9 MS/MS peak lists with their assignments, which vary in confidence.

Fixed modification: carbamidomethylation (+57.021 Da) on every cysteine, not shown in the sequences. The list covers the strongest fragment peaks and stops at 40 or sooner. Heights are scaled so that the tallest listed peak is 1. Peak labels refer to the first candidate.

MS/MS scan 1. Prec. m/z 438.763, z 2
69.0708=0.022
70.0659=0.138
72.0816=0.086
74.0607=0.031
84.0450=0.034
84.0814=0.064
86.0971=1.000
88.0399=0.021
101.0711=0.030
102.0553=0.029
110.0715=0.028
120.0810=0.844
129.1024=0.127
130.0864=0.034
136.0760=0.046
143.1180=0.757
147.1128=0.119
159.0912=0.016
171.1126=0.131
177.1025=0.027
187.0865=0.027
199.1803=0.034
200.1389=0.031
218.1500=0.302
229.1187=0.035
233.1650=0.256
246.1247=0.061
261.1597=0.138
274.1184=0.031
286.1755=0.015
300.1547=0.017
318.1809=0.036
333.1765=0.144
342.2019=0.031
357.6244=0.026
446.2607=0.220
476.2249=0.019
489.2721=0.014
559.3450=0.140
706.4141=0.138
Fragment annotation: {"86.0971": "Imm-L/I", "120.0810": "Imm-F", "143.1180": "a2", "218.1500": "y2", "233.1650": "LF-CO internal", "446.2607": "y4", "333.1765": "y3", "559.3450": "y5", "261.1597": "LF internal", "706.4141": "y6", "171.1126": "b2", "129.1024": "y1-H2O", "147.1128": "y1", "84.0814": "Imm-K-NH3", "318.1809": "b3", "229.1187": "ID internal", "130.0864": "y1-NH3", "200.1389": "y2-H2O", "342.2019": "IID internal", "88.0399": "Imm-D", "300.1547": "IDA internal", "489.2721": "FIID internal"}
Suggested sequence: GLFIIDAK
Estimated probability: 0.90
Other contenders: none in contention
Backbone bonds with an ion: 6 of 7
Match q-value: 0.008
Neutral mass: 875.511 Da

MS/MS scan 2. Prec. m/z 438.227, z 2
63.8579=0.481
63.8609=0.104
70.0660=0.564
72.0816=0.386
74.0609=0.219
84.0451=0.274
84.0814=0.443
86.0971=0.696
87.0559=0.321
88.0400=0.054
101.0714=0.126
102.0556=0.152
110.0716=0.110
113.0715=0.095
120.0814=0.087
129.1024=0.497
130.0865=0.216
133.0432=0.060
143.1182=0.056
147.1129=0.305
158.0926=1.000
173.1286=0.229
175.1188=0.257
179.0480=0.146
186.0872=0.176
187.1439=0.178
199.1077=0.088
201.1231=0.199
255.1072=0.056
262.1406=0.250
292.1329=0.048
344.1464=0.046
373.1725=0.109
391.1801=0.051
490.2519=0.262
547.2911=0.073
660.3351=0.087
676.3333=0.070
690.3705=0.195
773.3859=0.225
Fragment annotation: -
Suggested sequence: unidentified
Neutral mass: 874.439 Da

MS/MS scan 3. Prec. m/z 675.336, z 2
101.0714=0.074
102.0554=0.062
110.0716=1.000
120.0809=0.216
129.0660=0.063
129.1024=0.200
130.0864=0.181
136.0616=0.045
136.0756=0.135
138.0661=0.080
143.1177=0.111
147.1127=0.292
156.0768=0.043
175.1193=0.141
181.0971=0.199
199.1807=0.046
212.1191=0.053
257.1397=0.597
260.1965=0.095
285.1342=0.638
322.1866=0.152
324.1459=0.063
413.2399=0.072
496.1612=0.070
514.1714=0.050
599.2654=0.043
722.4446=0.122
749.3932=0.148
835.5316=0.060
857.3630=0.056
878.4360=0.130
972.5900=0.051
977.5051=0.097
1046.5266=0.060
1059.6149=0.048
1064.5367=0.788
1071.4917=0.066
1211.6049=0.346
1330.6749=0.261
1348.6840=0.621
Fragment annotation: -
Suggested sequence: none found
Neutral mass: 1348.657 Da

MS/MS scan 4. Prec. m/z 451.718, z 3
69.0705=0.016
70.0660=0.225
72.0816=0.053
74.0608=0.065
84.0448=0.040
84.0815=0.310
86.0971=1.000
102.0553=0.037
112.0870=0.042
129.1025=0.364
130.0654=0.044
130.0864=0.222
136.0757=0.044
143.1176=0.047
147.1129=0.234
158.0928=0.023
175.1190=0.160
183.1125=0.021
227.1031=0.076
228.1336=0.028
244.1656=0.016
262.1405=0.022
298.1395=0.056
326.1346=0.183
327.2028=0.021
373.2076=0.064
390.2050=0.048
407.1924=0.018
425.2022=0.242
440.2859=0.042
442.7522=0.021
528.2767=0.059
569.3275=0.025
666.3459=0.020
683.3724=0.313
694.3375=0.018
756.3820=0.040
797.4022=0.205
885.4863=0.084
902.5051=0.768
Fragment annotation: -
Suggested sequence: unassigned
Neutral mass: 1352.132 Da

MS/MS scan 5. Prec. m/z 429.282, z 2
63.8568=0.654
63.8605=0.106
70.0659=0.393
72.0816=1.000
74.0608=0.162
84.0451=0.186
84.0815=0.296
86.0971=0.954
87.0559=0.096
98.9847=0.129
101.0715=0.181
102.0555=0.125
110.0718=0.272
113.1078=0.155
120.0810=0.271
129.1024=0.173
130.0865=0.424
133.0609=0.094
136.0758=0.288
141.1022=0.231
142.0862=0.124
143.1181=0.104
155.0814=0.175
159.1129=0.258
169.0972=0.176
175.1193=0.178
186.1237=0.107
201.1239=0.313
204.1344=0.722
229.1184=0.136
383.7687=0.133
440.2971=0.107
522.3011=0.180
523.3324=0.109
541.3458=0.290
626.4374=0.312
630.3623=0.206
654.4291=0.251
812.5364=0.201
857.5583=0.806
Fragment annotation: {"86.0971": "Imm-L/I", "857.5583": "prec", "204.1344": "y2", "130.0865": "y1-NH3", "626.4374": "a6", "84.0815": "Imm-K-NH3", "541.3458": "b5", "654.4291": "b6", "129.1024": "y1-H2O", "523.3324": "b5-H2O", "440.2971": "RILG internal", "186.1237": "y2-H2O"}
Suggested sequence: LASRILGK
Estimated probability: 0.35
Other contenders: none in contention
Neutral mass: 856.549 Da

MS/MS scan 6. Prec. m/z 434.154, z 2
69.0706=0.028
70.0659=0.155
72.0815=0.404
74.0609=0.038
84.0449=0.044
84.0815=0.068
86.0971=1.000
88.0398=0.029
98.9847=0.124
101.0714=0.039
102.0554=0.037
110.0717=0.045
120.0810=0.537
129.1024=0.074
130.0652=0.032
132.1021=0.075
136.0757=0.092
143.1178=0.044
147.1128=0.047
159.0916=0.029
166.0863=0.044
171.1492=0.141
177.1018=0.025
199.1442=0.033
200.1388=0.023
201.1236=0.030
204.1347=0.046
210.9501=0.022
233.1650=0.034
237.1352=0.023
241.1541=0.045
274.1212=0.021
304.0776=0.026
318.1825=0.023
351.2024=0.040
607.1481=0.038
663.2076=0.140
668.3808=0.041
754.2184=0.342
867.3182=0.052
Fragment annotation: -
Suggested sequence: unknown
Neutral mass: 866.293 Da

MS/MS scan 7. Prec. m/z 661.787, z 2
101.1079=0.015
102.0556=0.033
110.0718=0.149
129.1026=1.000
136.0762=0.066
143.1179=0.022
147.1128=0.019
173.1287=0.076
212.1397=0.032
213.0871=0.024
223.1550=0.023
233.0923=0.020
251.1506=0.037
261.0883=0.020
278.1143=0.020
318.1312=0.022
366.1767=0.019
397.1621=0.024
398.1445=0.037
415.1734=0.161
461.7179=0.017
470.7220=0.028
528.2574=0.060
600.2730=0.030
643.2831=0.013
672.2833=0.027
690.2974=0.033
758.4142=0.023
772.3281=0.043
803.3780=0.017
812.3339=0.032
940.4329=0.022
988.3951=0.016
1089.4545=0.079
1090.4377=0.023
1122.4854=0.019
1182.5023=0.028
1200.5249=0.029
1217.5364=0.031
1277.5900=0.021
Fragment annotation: -
Suggested sequence: not identified
Neutral mass: 1321.559 Da

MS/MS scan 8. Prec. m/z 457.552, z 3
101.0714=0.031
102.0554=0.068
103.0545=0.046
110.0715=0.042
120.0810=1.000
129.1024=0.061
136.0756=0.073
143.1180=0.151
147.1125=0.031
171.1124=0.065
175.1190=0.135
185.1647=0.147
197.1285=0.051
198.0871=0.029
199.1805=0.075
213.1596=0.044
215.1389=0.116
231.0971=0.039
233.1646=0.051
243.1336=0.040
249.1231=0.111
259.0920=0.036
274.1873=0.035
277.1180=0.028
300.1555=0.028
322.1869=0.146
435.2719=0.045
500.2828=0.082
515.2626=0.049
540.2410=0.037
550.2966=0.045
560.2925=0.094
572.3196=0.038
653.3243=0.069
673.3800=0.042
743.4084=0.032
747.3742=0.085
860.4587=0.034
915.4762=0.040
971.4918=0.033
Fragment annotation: -
Suggested sequence: unassigned
Neutral mass: 1369.634 Da

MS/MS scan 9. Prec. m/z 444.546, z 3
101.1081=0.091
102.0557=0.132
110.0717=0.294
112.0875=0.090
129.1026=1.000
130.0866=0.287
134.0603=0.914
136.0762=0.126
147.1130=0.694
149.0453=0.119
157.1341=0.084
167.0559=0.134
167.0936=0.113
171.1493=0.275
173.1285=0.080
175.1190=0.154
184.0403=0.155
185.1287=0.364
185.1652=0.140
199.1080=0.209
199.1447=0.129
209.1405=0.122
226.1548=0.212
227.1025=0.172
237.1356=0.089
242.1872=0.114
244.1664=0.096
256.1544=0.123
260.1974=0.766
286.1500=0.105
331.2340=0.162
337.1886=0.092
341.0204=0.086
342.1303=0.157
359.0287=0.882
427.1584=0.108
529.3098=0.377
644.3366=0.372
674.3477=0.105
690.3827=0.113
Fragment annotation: -
Suggested sequence: no peptide assigned
Neutral mass: 1330.616 Da

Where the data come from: The analysed material came from Mus musculus. The study asks how deficiency of insulin-degrading enzyme (IDE) affects protein homeostasis and the unfolded protein response in pancreatic beta cells. Islets from three IDE knockout and three wild-type non-obese diabetic (NOD) mice were compared by label-free proteomics, each sample injected three times. The enzyme used for digestion was trypsin. MS used: timsTOF. Peaks come from MaxQuant's processed lists, in which most multiply charged fragments are given as 1+.